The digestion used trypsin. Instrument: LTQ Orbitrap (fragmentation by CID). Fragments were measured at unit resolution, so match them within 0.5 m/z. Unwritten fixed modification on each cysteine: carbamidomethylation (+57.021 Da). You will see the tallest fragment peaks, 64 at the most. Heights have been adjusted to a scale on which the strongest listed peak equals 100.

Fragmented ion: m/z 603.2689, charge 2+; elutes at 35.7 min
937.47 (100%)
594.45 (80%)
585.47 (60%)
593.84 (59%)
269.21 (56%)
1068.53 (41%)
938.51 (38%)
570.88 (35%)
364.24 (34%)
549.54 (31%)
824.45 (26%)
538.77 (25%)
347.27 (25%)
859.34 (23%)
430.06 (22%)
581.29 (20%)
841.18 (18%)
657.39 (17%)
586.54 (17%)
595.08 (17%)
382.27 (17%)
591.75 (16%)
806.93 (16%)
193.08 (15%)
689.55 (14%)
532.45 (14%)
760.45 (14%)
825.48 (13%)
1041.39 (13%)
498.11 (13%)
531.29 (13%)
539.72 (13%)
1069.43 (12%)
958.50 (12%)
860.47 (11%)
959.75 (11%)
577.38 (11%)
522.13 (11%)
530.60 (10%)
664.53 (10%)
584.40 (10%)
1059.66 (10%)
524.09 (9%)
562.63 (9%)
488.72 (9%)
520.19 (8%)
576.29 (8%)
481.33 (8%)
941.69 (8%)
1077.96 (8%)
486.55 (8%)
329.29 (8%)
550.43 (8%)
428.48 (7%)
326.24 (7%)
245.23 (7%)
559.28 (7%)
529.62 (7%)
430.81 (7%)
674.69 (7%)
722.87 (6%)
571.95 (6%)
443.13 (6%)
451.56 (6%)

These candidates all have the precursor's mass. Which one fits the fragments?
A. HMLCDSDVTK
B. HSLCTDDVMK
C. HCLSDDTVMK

Choose A, HMLCDSDVTK.

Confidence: 99%
Marked peaks:
  347.27 y3
  549.54 y5
  664.53 y6
  824.45 y7
  937.47 y8
  1068.53 y9
  269.21 b2
  382.27 b3
  657.39 b5
  859.34 b7
  958.50 b8
  329.29 y3-H2O
  364.24 b3-H2O
  594.45 parent-H2O++
  550.43 y5 iso1
  825.48 y7 iso1
  860.47 b7 iso1
  938.51 y8 iso1
  1069.43 y9 iso1